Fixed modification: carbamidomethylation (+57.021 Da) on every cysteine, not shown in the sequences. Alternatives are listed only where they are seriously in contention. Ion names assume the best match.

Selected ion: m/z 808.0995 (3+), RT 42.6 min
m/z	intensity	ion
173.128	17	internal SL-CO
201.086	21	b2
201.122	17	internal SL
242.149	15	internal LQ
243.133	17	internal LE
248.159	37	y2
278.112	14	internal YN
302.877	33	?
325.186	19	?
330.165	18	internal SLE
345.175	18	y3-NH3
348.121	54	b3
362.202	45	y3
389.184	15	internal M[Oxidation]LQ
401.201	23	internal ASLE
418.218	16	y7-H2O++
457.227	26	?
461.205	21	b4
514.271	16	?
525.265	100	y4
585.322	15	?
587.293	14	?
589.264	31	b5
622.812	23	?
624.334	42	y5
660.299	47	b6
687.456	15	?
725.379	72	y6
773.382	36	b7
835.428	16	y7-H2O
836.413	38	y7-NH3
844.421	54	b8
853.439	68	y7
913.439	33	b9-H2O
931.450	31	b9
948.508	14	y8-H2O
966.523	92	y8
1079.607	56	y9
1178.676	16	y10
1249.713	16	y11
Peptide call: AEM[Oxidation]LQALASLEAVLLQTVYNTK, 99%
Chemical formula: C107H180N26O35S | Monoisotopic mass: 2421.2825 Da | Error: -2.4 ppm | Intensity explained: 87% | Backbone bonds with an ion: 18 of 21 | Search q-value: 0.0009 | From protein: Basement membrane-specific heparan sulfate proteoglycan core protein (Hspg2, Q05793) | Organism: Mus musculus

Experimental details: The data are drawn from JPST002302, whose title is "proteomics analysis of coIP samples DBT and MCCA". The sample was prepared from Mus musculus. Experimental condition: genotype: wild type; treatment: anti-DBT antibody pull-down. The proteins had been digested by trypsin. The peptide ions were fragmented by HCD; the mass spectrometer was Q Exactive.